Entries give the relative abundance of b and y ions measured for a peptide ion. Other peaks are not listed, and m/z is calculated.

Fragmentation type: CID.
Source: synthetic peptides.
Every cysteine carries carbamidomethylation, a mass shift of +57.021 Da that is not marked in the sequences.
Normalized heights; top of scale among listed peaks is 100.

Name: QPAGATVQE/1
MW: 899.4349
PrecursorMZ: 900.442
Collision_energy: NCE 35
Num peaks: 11
276.119 1 y2
297.156 2 b3
425.214 4 b5
476.235 4 y4
526.262 6 b6
547.272 1 y5
604.294 5 y6
625.330 37 b7
675.331 1 y7
753.389 26 b8
772.384 100 y8

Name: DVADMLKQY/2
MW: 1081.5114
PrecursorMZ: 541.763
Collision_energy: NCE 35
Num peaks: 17
182.081 35 y1
215.103 28 b2
286.140 10 b3
310.140 27 y2
401.167 12 b4
434.715 5 y7(2+)
438.235 51 y3
451.226 20 b8(2+)
484.250 2 y8(2+)
532.207 37 b5
551.319 21 y4
645.291 66 b6
682.359 16 y5
773.386 34 b7
797.386 23 y6
868.423 56 y7
901.445 100 b8

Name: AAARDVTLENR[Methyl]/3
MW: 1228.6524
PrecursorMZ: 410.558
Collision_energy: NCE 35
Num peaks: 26
143.081 7 b2
185.614 1 b4(2+)
189.135 2 y1
214.119 1 b3
216.614 3 y3(2+)
243.127 4 b5(2+)
273.156 37 y4(2+)
292.661 15 b6(2+)
303.178 23 y2
323.680 26 y5(2+)
343.185 47 b7(2+)
370.220 4 b4
373.214 4 y6(2+)
399.727 42 b8(2+)
432.220 96 y3
464.248 17 b9(2+)
485.247 6 b5
508.778 7 y8(2+)
521.270 2 b10(2+)
544.296 100 y9(2+)
545.304 59 y4
579.815 12 y10(2+)
584.315 23 b6
646.352 16 y5
685.363 28 b7
798.447 3 b8

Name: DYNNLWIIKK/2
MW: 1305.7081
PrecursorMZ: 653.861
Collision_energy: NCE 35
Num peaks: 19
275.208 20 y2
279.098 10 b2
388.292 23 y3
393.140 4 b3
457.795 3 y7(2+)
501.376 33 y4
507.183 15 b4
514.816 64 y8(2+)
580.809 1 b9(2+)
596.348 100 y9(2+)
620.267 36 b5
687.455 69 y5
800.539 32 y6
806.347 16 b6
914.582 35 y7
919.431 17 b7
1028.625 38 y8
1032.515 16 b8
1160.610 2 b9

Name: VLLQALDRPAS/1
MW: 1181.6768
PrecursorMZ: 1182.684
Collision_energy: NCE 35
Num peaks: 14
430.241 72 y4
454.302 3 b4
525.340 9 b5
545.268 3 y5
638.424 7 b6
658.352 4 y6
729.389 8 y7
753.451 7 b7
857.448 5 y8
909.552 100 b8
970.532 8 y9
1006.604 2 b9
1077.641 60 b10
1083.616 2 y10

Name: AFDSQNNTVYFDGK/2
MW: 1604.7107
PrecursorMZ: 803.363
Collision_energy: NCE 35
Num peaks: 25
319.161 12 y3
334.140 4 b3
421.172 3 b4
466.230 33 y4
549.230 6 b5
593.280 2 y10(2+)
629.293 100 y5
636.796 5 y11(2+)
663.273 6 b6
694.310 10 y12(2+)
728.361 17 y6
767.844 3 y13(2+)
777.316 7 b7
829.409 14 y7
878.364 6 b8
943.452 19 y8
977.432 34 b9
1057.495 31 y9
1140.496 17 b10
1185.553 9 y10
1272.585 14 y11
1287.564 13 b11
1387.612 10 y12
1402.591 13 b12
1459.612 2 b13

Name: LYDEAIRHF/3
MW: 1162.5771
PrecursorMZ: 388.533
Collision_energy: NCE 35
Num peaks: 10
166.086 4 y1
277.155 9 b2
303.145 1 y2
322.187 4 y5(2+)
444.222 79 y7(2+)
459.246 3 y3
499.756 4 b8(2+)
525.754 100 y8(2+)
572.330 2 y4
643.367 2 y5

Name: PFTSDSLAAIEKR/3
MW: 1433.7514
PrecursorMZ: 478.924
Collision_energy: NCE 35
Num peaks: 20
175.119 2 y1
245.128 9 b2
273.174 3 y4(2+)
303.214 12 y2
308.692 4 y5(2+)
344.211 5 y6(2+)
346.176 2 b3
432.257 8 y3
433.208 3 b4
444.269 8 y8(2+)
545.341 20 y4
548.235 2 b5
595.822 100 y11(2+)
616.378 12 y5
635.267 3 b6
669.357 39 y12(2+)
687.415 8 y6
748.351 3 b7
819.388 2 b8
890.425 3 b9

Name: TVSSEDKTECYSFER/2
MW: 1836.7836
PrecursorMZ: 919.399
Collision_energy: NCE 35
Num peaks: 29
288.155 1 b3
304.162 3 y2
451.230 6 y3
504.230 2 b5
538.262 15 y4
610.274 11 y9(2+)
619.257 7 b6
667.788 10 y10(2+)
701.325 16 y5
732.309 4 y11(2+)
747.352 6 b7
775.825 19 y12(2+)
819.341 100 y13(2+)
848.400 12 b8
861.356 43 y6
868.875 4 y14(2+)
977.442 11 b9
990.399 43 y7
1091.446 88 y8
1137.473 2 b10
1219.541 39 y9
1300.536 4 b11
1334.568 31 y10
1387.568 2 b12
1463.611 8 y11
1534.637 1 b13
1550.643 5 y12
1637.675 11 y13
1663.679 5 b14

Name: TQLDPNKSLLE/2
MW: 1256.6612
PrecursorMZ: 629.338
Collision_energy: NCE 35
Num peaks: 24
230.114 28 b2
261.145 38 y2
343.198 14 b3
374.229 3 y3
399.211 9 b7(2+)
400.729 4 y7(2+)
442.727 3 b8(2+)
458.225 41 b4
461.261 5 y4
499.269 19 b9(2+)
514.785 2 y9(2+)
555.277 1 b5
555.811 100 b10(2+)
578.814 2 y10(2+)
589.356 3 y5
669.320 3 b6
703.398 1 y6
797.415 11 b7
800.451 52 y7
884.447 7 b8
915.478 25 y8
997.531 93 b9
1028.562 41 y9
1110.615 33 b10

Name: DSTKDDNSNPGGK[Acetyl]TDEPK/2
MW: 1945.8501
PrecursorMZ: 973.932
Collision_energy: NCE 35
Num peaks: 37
373.208 14 y3
432.209 4 b4
488.235 11 y4
489.194 1 b9(2+)
537.720 2 b10(2+)
542.767 2 y10(2+)
547.236 17 b5
566.231 1 b11(2+)
589.283 30 y5
643.305 2 y12(2+)
662.263 30 b6
758.332 6 y14(2+)
759.388 15 y6
776.306 15 b7
787.832 2 b15(2+)
816.410 29 y7
822.379 20 y15(2+)
852.353 3 b16(2+)
863.338 14 b8
872.903 11 y16(2+)
873.431 33 y8
900.880 1 b17(2+)
916.419 100 y17(2+)
970.484 1 y9
977.381 1 b9
1074.433 3 b10
1084.527 28 y10
1131.455 3 b11
1171.559 29 y11
1188.476 2 b12
1285.602 44 y12
1358.582 17 b13
1400.629 32 y13
1459.630 9 b14
1515.656 38 y14
1574.656 48 b15
1703.699 42 b16

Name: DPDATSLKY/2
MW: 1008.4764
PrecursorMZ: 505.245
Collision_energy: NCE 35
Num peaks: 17
182.081 62 y1
213.087 23 b2
306.174 1 y5(2+)
310.176 48 y2
328.114 49 b3
399.151 68 b4
414.709 35 b8(2+)
423.260 25 y3
447.732 49 y8(2+)
500.199 5 b5
510.292 5 y4
587.231 9 b6
611.340 96 y5
682.377 100 y6
700.315 78 b7
797.404 48 y7
828.410 90 b8